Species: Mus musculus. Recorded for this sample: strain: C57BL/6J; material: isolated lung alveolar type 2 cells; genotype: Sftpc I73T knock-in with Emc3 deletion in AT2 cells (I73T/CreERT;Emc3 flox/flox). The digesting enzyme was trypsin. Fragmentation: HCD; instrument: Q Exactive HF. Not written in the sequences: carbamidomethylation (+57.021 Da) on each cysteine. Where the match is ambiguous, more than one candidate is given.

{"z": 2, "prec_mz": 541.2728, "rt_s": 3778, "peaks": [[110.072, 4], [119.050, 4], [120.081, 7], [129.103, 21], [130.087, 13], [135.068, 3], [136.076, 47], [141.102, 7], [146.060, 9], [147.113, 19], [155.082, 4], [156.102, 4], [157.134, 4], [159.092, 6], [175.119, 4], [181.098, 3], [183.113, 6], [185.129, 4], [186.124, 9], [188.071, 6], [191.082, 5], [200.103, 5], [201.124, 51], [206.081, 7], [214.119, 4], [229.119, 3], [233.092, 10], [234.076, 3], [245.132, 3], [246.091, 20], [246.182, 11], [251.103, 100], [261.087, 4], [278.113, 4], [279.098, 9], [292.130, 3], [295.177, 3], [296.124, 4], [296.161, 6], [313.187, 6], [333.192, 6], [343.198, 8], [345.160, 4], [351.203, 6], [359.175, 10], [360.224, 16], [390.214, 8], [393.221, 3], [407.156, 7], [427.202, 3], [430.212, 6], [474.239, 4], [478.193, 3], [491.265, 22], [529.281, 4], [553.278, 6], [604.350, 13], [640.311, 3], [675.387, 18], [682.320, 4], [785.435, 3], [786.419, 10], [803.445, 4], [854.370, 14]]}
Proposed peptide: DYQALMNVK (99%)
Molecular formula: C47H76N12O15S
Monoisotopic mass: 1080.5274 Da
Intensity explained: 65%
Backbone bonds with an ion: 7 of 8
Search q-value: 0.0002
Protein match: Keratin, type II cytoskeletal 4 (Krt4, P07744)
Position in protein: 430-438
Protein's organism: Mus musculus
Observed mass: 1080.531 Da
Ion assignments: y(1) 147.113, y(2) 246.182, y(3) 360.224, y(4) 491.265, y(5) 604.350, y(6) 675.387, y(7) 803.445, b(2) 279.098, b(3) 407.156, b(4) 478.193, y(1)-18 129.103, y(1)-17 130.087, y(3)-17 343.198, y(4)-17 474.239, y(7)-17 786.419, b(2)-18 261.087, a(2) 251.103, int AL-28 157.134, int AL 185.129, int NV-28 186.124, int QA 200.103, int NV 214.119, int LM 245.132, int MN 246.091, int YQ 292.130, int QAL 313.187, int MNV 345.160, int LMN 359.175, int ALMN 430.212, imm. Y 136.076
Probable second peptide in the scan: DLGDEYGWK, 2+, precursor 541.75. Ions: b(2) 229.119, y(2) 333.192, y(3) 390.214, y(4) 553.278, y(5) 682.320, y(7) 854.370